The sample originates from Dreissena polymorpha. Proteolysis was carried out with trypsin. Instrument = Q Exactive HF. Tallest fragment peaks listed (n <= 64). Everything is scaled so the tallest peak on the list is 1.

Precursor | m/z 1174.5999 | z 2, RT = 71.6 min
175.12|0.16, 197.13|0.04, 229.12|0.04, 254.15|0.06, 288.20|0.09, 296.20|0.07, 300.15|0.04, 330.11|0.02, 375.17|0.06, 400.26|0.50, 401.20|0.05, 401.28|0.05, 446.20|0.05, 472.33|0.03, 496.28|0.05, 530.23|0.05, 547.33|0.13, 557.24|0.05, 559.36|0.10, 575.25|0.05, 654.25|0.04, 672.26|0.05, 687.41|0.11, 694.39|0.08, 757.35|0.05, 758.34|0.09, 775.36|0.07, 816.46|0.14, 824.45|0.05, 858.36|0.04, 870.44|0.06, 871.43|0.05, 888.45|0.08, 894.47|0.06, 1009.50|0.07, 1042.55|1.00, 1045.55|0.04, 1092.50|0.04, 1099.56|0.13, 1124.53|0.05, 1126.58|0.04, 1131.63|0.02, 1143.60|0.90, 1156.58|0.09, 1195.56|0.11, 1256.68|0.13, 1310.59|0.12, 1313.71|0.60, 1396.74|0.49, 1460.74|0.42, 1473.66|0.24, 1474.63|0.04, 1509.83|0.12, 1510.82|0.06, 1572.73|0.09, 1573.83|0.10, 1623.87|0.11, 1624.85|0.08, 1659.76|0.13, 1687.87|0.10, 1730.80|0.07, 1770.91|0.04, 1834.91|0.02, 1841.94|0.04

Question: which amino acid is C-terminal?
Arginine, R.

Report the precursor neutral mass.
(m/z − 1.00728) × 2 = 2347.185 Da.

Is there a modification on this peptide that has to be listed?
Yes. Modification(s): oxidation on M6 and oxidation on M9.

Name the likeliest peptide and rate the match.
LTVEAM(ox)NIM(ox)GITPEEQSALLR
Match probability: 99%

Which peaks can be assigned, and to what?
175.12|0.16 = y1, 197.13|0.04 = b2-H2O, 229.12|0.04 = int. VE, 254.15|0.06 = n/a, 288.20|0.09 = y2, 296.20|0.07 = b3-H2O, 300.15|0.04 = int. VEA, 330.11|0.02 = n/a, 375.17|0.06 = int. M(ox)NI, 400.26|0.50 = n/a, 401.20|0.05 = int. TVEA, 401.28|0.05 = y3, 446.20|0.05 = n/a, 472.33|0.03 = y4, 496.28|0.05 = b5-H2O, 530.23|0.05 = n/a, 547.33|0.13 = n/a, 557.24|0.05 = n/a, 559.36|0.10 = y5, 575.25|0.05 = n/a, 654.25|0.04 = n/a, 672.26|0.05 = n/a, 687.41|0.11 = y6, 694.39|0.08 = n/a, 757.35|0.05 = b7-H2O, 758.34|0.09 = b7-NH3, 775.36|0.07 = b7, 816.46|0.14 = y7, 824.45|0.05 = b8-CH4SO, 858.36|0.04 = n/a, 870.44|0.06 = b8-H2O, 871.43|0.05 = b8-NH3, 888.45|0.08 = b8, 894.47|0.06 = n/a, 1009.50|0.07 = y18-NH3²⁺, 1042.55|1.00 = y9, 1045.55|0.04 = n/a, 1092.50|0.04 = b10, 1099.56|0.13 = n/a, 1124.53|0.05 = n/a, 1126.58|0.04 = y10-NH3, 1131.63|0.02 = n/a, 1143.60|0.90 = y10, 1156.58|0.09 = n/a, 1195.56|0.11 = n/a, 1256.68|0.13 = y11, 1310.59|0.12 = n/a, 1313.71|0.60 = y12, 1396.74|0.49 = y13-CH4SO, 1460.74|0.42 = y13, 1473.66|0.24 = n/a, 1474.63|0.04 = n/a, 1509.83|0.12 = y14-CH4SO, 1510.82|0.06 = n/a, 1572.73|0.09 = n/a, 1573.83|0.10 = y14, 1623.87|0.11 = y15-CH4SO, 1624.85|0.08 = n/a, 1659.76|0.13 = n/a, 1687.87|0.10 = y15, 1730.80|0.07 = n/a, 1770.91|0.04 = y16-CH4SO, 1834.91|0.02 = y16, 1841.94|0.04 = y17-CH4SO
Likely interfering peptide: GTGSGGSDASVYDADDAEFFPGVK (2+), giving 400.26 is y4; 547.33 is y5; 694.39 is y6; 894.47 is y8; 1124.53 is y10; 1195.56 is y11; 1310.59 is y12; 1473.66 is y13; 1572.73 is y14; 1659.76 is y15; 1730.80 is y16